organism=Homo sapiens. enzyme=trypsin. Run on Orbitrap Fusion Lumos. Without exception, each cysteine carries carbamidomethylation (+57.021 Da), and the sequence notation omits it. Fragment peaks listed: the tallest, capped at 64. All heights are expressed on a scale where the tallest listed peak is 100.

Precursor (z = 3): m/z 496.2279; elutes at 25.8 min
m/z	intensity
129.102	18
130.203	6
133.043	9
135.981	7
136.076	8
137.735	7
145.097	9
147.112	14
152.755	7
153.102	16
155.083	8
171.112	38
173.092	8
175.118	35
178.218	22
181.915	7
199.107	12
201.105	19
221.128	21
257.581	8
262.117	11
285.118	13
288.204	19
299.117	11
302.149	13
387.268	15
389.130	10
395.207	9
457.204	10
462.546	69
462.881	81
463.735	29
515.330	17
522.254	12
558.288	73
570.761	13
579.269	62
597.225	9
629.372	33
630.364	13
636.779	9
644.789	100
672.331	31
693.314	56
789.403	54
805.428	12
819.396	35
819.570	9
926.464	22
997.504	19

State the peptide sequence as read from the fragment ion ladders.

Precursor at m/z 496.2279 and 3+, hence neutral mass 1485.662 Da.

y ions, from the C-terminus, starting at water plus a proton (19.018):
y1 175.118: +156.100 = R
y2 288.204: +113.086 = L/I
y3 387.268: +99.064 = V
y4 515.330: +128.062 = Q
y5 629.372: +114.042 = N
y6 789.403: +160.031 = C(+57.02)
y7 926.464: +137.061 = H
y8 997.504: +71.040 = A
The gap from the last y ion to the whole peptide (MH+) is 489.17, which corresponds to an unresolved gap

That gives <gap 489.17>AHCNQVLR; these steps do not settle the rest. Mass does not tell L from I, so L stands for either.

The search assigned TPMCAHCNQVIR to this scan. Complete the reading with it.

Gap 489.17 -> TPMC[+57.0215] (489.172)
Whole peptide: calculated 1485.664 Da, measured 1485.662.

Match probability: 0.99
Assignments:
y(1)	175.118
y(2)	288.204
y(3)	387.268
y(4)	515.330
y(5)	629.372
y(6)	789.403
y(6)++	395.207
y(7)	926.464
y(7)++	463.735
y(8)	997.504
y(9)++	579.269
y(10)++	644.789
y(11)++	693.314
y(11)+++	462.546
b(2)	199.107
y(9)-NH3++	570.761
a(2)	171.112
a(3)	302.149
int. PMC	389.130
int. PMCAH	597.225
immonium C(cam)	133.043
y(11)+++ iso1	462.881